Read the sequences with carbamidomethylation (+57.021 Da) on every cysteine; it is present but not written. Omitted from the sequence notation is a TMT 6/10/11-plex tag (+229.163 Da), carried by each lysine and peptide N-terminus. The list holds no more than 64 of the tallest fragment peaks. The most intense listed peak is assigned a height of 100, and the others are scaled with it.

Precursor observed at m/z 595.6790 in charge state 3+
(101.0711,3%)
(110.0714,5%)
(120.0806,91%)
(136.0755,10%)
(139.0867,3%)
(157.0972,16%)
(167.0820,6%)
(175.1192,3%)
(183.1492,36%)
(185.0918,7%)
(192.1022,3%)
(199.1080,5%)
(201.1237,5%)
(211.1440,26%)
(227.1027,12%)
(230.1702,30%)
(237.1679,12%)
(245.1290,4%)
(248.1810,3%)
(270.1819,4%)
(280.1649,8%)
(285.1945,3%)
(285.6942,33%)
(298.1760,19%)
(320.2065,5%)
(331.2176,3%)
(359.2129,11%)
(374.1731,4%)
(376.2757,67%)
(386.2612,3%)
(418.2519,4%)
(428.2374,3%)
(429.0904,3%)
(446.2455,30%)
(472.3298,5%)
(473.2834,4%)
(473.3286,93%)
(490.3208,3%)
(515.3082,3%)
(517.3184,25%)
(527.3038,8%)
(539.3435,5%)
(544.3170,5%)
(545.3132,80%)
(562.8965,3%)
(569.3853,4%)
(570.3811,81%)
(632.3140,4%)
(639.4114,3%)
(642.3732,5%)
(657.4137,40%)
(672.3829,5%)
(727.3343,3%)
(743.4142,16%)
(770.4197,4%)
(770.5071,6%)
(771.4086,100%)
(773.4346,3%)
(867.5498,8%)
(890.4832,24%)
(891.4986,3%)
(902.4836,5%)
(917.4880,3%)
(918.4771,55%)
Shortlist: {"ESVPEFPLSPPK": "firm, 99%"}
PTMs: only the fixed ones
Chemical formula: C78[13C]8H135N15[15N]2O23
Calculated monoisotopic mass: 1784.0126 Da
Precursor error: +1.4 ppm
Cleavages seen: 9 of 11
Order not shown by the fragments: P4-E5, P7-L8
Matched peaks: b_5 771.4086 | y_2 473.3286 | Imm-F 120.0806 | y_3 570.3811 | b_3 545.3132 | y_1 376.2757 | b_6 918.4771 | y_4 657.4137 | internal PL-CO 183.1492 | y_3++ 285.6942 | whole tag 230.1702 | b_2 446.2455 | internal PL 211.1440 | a_3 517.3184 | a_6 890.4832 | internal PLS 298.1760 | internal SP-CO 157.0972 | a_5 743.4142 | internal PE 227.1027 | y_2++ 237.1679 | b_1 359.2129 | y_6 867.5498 | b_3-H2O 527.3038 | internal PLS-H2O 280.1649 | internal SP 185.0918 | internal SP-H2O 167.0820 | internal PE-CO 199.1080 | internal LS 201.1237 | y_4-H2O++ 320.2065 | internal PEF 374.1731 | internal FP 245.1290 | a_2 418.2519 | b_2-H2O 428.2374 | a_1 331.2176

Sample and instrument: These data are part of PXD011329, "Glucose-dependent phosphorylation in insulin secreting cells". Taxonomy: Rattus norvegicus. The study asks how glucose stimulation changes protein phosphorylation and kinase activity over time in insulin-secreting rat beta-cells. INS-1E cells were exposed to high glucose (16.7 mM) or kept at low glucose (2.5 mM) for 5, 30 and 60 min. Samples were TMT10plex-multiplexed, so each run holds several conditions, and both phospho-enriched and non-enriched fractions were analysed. Recorded for this sample: strain: INS-1E; material: cell lysate; medium: Krebs-Ringer bicarbonate HEPES buffer; multiplexed conditions: high glucose 16.7 mM and low glucose 2.5 mM at 5, 30 and 60 min. Proteolysis was carried out with trypsin. Acquisition was done on LTQ Orbitrap Elite.